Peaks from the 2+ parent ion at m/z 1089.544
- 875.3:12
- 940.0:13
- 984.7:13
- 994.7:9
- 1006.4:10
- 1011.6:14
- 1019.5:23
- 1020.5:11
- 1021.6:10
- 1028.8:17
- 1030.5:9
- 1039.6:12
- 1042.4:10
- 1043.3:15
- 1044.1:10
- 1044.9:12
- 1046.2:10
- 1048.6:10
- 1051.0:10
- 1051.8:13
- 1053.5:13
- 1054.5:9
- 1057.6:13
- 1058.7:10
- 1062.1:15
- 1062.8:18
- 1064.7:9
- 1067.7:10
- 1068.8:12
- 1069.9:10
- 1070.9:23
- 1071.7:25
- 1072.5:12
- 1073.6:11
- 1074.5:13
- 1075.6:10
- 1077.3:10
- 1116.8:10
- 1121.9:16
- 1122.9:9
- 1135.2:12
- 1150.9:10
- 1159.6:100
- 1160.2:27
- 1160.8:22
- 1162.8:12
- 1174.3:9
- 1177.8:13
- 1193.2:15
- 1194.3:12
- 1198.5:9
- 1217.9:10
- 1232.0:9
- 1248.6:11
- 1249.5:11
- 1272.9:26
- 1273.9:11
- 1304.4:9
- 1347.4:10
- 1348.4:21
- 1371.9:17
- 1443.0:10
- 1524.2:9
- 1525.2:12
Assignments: y10+ at 1028.8, y11+ +M at 1159.6, y12+ +I at 1272.9, y13+ +V at 1371.9, y14+ +A at 1443.0, b11+ at 1150.9, y12+ M+1 at 1273.9
Sequence: LPAPEDLAVIMYTSGSTGMPK
P(correct): 90%
Other candidates: none in contention
Molecular formula: C96H156N22O31S2 | Backbone bonds with an ion: 5 of 20 | Measured neutral mass: 2177.073 Da

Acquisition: The sample was sourced from Selaginella moellendorffii. Sample details: run type: fraction series; material: green tissue; extract: native protein extract, size exclusion chromatography; fraction: SEC fraction 20. Digestion of the proteins employed trypsin. Source instrument: Orbitrap Fusion Lumos. Fragment tolerance: 0.5 m/z.